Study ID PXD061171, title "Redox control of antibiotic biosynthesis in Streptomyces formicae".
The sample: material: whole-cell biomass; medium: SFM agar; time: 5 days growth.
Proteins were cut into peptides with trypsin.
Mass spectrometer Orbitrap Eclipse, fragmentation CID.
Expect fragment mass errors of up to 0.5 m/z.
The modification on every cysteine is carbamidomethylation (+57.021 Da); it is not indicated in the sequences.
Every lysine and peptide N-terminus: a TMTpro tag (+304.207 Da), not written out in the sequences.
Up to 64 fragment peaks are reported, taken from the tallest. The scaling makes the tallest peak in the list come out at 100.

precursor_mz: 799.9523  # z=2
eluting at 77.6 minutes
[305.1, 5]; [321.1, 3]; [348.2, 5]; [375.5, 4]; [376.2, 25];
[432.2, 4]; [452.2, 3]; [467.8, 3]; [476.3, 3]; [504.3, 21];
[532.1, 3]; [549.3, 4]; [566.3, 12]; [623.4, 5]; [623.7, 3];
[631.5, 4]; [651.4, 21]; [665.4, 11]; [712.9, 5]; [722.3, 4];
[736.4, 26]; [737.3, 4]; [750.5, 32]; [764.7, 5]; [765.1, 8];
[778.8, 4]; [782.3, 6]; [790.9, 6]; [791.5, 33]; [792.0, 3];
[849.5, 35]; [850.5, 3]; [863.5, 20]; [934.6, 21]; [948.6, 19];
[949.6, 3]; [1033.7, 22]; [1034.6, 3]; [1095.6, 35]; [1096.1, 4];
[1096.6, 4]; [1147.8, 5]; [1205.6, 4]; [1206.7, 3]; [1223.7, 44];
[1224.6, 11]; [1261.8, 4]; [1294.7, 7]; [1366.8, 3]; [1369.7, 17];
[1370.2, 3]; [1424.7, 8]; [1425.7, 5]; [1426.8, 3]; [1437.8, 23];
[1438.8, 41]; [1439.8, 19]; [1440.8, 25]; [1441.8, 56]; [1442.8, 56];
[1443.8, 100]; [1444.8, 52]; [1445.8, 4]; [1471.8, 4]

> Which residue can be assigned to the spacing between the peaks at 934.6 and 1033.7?
Gap of 99.1 observed, consistent with residue mass 99.1 for valine (V).

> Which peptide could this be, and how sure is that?
AQFVLAVNNYR, probability 99%

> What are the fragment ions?
ion	m/z
y(3)	452.2
y(4)	566.3
y(5)	665.4
y(6)	736.4
y(7)	849.5
y(8)	948.6
y(9)	1095.6
y(10)	1223.7
b(1)	376.2
b(2)	504.3
b(3)	651.4
b(4)	750.5
b(5)	863.5
b(6)	934.6
b(7)	1033.7
b(8)	1147.8
b(9)	1261.8
b(10)	1424.7
y(2)-NH3	321.1
y(4)-NH3	549.3
a(1)	348.2
a(2)	476.3
a(3)	623.4
y(6) iso1	737.3
y(7) iso1	850.5
y(8) iso1	949.6
b(7) iso1	1034.6
y(10) iso1	1224.6
b(10) iso1	1425.7